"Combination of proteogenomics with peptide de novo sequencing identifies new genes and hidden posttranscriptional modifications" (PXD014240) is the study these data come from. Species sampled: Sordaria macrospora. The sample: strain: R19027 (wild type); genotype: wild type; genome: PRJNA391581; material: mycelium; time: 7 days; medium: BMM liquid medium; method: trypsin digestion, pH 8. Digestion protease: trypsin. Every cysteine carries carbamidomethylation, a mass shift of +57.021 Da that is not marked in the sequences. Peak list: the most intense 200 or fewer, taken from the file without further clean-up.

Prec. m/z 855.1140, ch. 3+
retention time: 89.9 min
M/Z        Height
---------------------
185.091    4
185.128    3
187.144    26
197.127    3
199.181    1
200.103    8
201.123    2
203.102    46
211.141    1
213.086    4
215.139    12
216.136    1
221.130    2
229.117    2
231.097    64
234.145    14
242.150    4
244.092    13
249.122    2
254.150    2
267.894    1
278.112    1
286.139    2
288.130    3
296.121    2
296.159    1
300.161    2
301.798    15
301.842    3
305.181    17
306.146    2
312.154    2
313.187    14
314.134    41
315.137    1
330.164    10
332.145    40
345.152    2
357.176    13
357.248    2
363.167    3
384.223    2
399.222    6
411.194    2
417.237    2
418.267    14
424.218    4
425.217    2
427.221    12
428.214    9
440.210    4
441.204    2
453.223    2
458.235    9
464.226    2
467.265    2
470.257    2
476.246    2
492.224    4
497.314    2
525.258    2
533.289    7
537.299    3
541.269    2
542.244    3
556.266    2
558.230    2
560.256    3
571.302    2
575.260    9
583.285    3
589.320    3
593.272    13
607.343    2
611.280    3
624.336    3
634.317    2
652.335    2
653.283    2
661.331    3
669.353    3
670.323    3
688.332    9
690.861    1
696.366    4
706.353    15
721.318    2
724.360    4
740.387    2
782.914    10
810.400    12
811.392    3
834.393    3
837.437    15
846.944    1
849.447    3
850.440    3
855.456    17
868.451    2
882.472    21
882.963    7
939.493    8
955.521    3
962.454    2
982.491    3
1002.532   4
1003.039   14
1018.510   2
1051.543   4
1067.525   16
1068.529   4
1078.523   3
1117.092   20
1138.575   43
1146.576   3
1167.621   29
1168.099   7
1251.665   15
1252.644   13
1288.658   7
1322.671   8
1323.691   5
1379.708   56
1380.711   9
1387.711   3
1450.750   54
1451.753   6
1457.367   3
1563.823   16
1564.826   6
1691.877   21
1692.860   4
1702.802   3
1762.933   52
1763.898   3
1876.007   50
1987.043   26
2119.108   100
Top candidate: TETIDQLAQLAGALAEKNYDIASK, secure
Theoretical neutral mass: 2562.3177 Da
Precursor error: +1.0 ppm
Matched intensity: 71%
Cleavages seen: 20 of 23
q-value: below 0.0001
Source protein: Protein transport protein SEC31 (SMACR_06728, A0A8S8ZL78)
Organism: Sordaria macrospora
Precursor neutral mass: 2562.320 Da
Stretches of unproven order: T1-E2, E16-K17, S23-K24
Peak assignments: y20 (2119.108); b2 (231.097); y13 (1379.708); y14 (1450.750); y17 (1762.933); y18 (1876.007); a2 (203.102); y10 (1138.575); b3-H2O (314.134); b3 (332.145); TI-CO internal (187.144); y19-NH3 (1987.043); y16 (1691.877); y3 (305.181); y15 (1563.823); y9 (1067.525); y16-H2O++ (837.437); y11 (1251.665); y2 (234.145); y4 (418.267); QLA internal (313.187); DQ internal (244.092); IDQ internal (357.176); b4-H2O (427.221); y7 (810.400); TI internal (215.139); TID internal (330.164); y13 13C (1380.711); DQLA internal (428.214); AQ internal (200.103); y12 (1322.671); y5 (533.289); y15 13C (1564.826); y14 13C (1451.753); y19++ (1002.532); b2-H2O (213.086); y20-NH3++ (1051.543); y6 (696.366); y9 13C (1068.529); QL internal (242.150); parent-NH3+++ (849.447); TI-H2O internal (197.127); b5-H2O (542.244); b9-H2O (982.491); LA internal (185.128); b5 (560.256); b17-H2O++ (868.451); ID internal (229.117); AQLA internal (384.223); TID-H2O internal (312.154); IDQL internal (470.257); y9-H2O++ (525.258); y4-NH3++ (201.123); NY internal (278.112); b3-H2O 13C (315.137); y2-H2O (216.136)